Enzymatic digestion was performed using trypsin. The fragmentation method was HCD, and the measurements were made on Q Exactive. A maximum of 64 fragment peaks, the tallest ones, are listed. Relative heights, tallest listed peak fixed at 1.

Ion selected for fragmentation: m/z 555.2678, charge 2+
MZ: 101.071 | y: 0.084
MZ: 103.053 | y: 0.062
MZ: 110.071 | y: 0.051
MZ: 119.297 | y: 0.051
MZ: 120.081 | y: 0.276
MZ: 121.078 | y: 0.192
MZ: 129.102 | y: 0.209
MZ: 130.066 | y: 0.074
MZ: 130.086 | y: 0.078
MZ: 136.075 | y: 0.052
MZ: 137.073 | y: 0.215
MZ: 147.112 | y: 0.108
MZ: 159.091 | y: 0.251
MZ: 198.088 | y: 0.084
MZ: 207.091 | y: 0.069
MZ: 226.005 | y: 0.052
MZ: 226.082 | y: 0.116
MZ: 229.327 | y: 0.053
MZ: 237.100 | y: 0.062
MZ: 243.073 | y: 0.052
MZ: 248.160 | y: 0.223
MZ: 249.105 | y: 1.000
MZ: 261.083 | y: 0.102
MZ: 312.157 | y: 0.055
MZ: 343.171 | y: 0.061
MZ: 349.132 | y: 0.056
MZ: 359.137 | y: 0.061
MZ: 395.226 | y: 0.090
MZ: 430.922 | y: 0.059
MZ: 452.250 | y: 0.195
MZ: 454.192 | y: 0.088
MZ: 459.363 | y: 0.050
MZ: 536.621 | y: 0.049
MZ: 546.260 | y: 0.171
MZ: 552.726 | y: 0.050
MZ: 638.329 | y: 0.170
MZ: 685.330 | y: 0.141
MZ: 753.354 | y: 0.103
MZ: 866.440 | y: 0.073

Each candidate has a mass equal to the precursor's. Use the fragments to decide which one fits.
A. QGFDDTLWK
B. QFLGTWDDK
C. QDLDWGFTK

C fits best. b and y ions with a match: 1 for A, 1 for B and 7 for C.

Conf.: very strong, 99%
Peaks accounted for: 101.07 (a1) | 120.08 (Imm-F) | 129.10 (y1-H2O) | 130.09 (y1-NH3) | 147.11 (y1) | 159.09 (Imm-W) | 226.08 (b2-H2O) | 248.16 (y2) | 359.14 (DWG internal) | 395.23 (y3) | 452.25 (y4) | 454.19 (b4-H2O) | 546.26 (parent-H2O++) | 638.33 (y5) | 753.35 (y6) | 866.44 (y7)